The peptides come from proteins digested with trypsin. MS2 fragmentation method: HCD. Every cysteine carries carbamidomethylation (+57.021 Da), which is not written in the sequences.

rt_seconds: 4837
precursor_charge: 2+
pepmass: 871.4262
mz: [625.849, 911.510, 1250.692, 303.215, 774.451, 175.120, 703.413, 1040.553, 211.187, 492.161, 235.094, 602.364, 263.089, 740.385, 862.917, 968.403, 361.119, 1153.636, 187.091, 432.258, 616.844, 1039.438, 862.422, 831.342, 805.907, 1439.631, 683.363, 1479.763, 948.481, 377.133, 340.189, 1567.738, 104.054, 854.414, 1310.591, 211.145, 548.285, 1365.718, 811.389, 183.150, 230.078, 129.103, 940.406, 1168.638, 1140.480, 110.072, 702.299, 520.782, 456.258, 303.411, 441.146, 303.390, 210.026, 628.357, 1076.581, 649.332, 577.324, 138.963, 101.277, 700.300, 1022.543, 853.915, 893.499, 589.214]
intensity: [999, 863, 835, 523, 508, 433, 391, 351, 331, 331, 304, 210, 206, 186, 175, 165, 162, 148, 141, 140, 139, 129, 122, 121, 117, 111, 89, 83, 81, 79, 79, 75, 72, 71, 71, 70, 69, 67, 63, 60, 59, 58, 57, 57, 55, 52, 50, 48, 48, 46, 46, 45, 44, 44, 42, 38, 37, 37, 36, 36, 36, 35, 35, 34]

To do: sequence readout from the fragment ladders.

From precursor m/z 871.4262 and charge 2+, the neutral mass comes to 1740.838 Da.

From a start of water plus a proton (19.018), the y ions read from the C-terminal end:
y1 175.120: +156.102 = R
y2 303.215: +128.095 = K
y3 432.258: +129.043 = E
y5 602.364: +170.106 = perhaps A + V, or G + L/I (order unknown)
y6 703.413: +101.049 = T
y7 774.451: +71.038 = A
y8 911.510: +137.059 = H
y9 1040.553: +129.043 = E
y10 1153.636: +113.083 = L/I
y11 1250.692: +97.056 = P
y12 1365.718: +115.026 = D
y13 1479.763: +114.045 = N
From the end of the y ladder to the whole peptide (MH+): 262.08 = perhaps D + F, or D + M(+15.99), or M + M (order unknown)

From a start of one proton (1.007), the b ions read from the N-terminal end:
b2 263.089: +262.082 = perhaps D + F, or D + M(+15.99), or M + M (order unknown)
b3 377.133: +114.044 = N
b4 492.161: +115.028 = D
b5 589.214: +97.053 = P
b6 702.299: +113.085 = L/I
b7 831.342: +129.043 = E
b8 968.403: +137.061 = H
b9 1039.438: +71.035 = A
b10 1140.480: +101.042 = T
b12 1310.591: +170.111 = perhaps A + V, or G + L/I (order unknown)
b13 1439.631: +129.040 = E
b14 1567.738: +128.107 = K
Interval from the last b ion to the full peptide (MH+ less H2O): 156.10 = R

Combined: <gap 262.082>NDPLEHAT<gap 170.111>EKR. These steps give only the mass of each gap. Any L could be I.

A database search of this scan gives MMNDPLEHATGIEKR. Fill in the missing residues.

Gap 262.082 -> MM (262.081)
Gap 170.111 -> GI (170.106)
Whole peptide: calculated 1740.829 Da, measured 1740.838.

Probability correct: 99%
Fragment ions: {"y1": 175.120, "y2": 303.215, "y3": 432.258, "y5": 602.364, "y6": 703.413, "y7": 774.451, "y8": 911.510, "y8++": 456.258, "y9": 1040.553, "y9++": 520.782, "y10": 1153.636, "y10++": 577.324, "y11": 1250.692, "y11++": 625.849, "y12": 1365.718, "y12++": 683.363, "y13": 1479.763, "y13++": 740.385, "y14++": 805.907, "b2": 263.089, "b3": 377.133, "b4": 492.161, "b5": 589.214, "b6": 702.299, "b7": 831.342, "b8": 968.403, "b9": 1039.438, "b10": 1140.480, "b12": 1310.591, "b13": 1439.631, "b14": 1567.738, "y8-H2O": 893.499, "y9-H2O": 1022.543, "y11-H2O++": 616.844, "a2": 235.094, "a8": 940.406, "prec-H2O++": 862.422, "prec-NH3++": 862.917, "internal PL-CO": 183.150, "internal PL": 211.145, "internal ND": 230.078, "internal PLE": 340.189, "internal MND": 361.119, "internal PLEHA": 548.285, "internal PLEHAT": 649.332, "immonium M": 104.054, "immonium H": 110.072}